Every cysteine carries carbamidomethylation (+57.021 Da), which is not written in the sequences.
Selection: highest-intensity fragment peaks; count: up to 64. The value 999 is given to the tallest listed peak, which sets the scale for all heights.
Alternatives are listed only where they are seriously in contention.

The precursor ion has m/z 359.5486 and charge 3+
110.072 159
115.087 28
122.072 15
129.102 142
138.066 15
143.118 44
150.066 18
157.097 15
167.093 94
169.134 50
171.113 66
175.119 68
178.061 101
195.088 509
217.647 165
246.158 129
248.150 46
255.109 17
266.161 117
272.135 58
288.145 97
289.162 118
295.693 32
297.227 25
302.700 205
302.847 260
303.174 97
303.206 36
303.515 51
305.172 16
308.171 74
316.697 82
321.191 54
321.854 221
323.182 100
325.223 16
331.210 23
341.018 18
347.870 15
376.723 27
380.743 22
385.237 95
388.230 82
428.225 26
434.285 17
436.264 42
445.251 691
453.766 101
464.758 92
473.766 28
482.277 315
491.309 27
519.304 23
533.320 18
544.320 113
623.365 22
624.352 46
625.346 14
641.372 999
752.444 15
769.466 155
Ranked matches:
1. LGHKPVGVNR (high, 99%)
Error: -1.0 ppm
Backbone bonds with an ion: 9 of 9
From protein: MRG/MORF4L-binding protein (MRGBP, Q9NV56)
Species: Homo sapiens
Interpreted peaks:
175.119,y1
289.162,y2
388.230,y3
445.251,y4
544.320,y5
641.372,y6
321.191,y6++
769.466,y7
385.237,y7++
453.766,y8++
302.847,y8+++
482.277,y9++
321.854,y9+++
171.113,b2
308.171,b3
436.264,b4
533.320,b5
316.697,b6++
272.135,y2-NH3
428.225,y4-NH3
624.352,y6-NH3
752.444,y7-NH3
376.723,y7-NH3++
473.766,y9-NH3++
143.118,a2
129.102,VG-CO internal
157.097,VG internal
167.093,GH-CO internal
195.088,GH internal
266.161,HK internal
323.182,GHK internal
325.223,KPV internal
110.072,imm. H

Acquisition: Organism(s): Homo sapiens. Peptide fragmentation: HCD.